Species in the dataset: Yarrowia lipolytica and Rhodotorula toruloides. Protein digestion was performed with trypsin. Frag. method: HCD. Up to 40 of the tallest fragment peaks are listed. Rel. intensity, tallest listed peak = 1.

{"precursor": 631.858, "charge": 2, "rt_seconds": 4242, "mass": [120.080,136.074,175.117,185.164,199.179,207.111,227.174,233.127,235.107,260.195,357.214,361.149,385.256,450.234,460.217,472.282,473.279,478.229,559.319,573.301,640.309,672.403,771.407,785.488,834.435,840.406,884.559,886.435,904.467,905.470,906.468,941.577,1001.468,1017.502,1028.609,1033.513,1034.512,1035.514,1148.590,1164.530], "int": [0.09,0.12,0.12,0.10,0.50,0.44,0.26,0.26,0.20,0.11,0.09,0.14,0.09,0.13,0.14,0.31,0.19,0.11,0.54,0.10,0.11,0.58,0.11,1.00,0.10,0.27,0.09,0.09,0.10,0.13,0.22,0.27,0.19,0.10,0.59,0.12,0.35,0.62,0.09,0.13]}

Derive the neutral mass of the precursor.
A neutral mass of 1261.701 Da follows from (m/z − 1.00728) × 2.

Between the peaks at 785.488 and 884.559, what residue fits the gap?
Between the peaks lies a gap of 99.071, matching valine (V), for which the residue mass is 99.068.

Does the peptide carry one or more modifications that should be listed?
No, there is none to report.

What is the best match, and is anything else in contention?
SFSGVLLSSPIR, 99%

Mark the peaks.
120.080: imm F
175.117: y_1
199.179: int(LL-28)
207.111: a_2
227.174: int(LL)
235.107: b_2
357.214: int(SGVL)
361.149: b_4-18
385.256: y_3
450.234: a_5
460.217: b_5-18
472.282: y_4
478.229: b_5
559.319: y_5
573.301: b_6-18
672.403: y_6
785.488: y_7
884.559: y_8
941.577: y_9
1028.609: y_10

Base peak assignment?
The peak at m/z 785.488 is y_7: the last 7 residues (LLSSPIR), charge 1+.

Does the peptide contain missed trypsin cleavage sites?
Missed cleavages: none.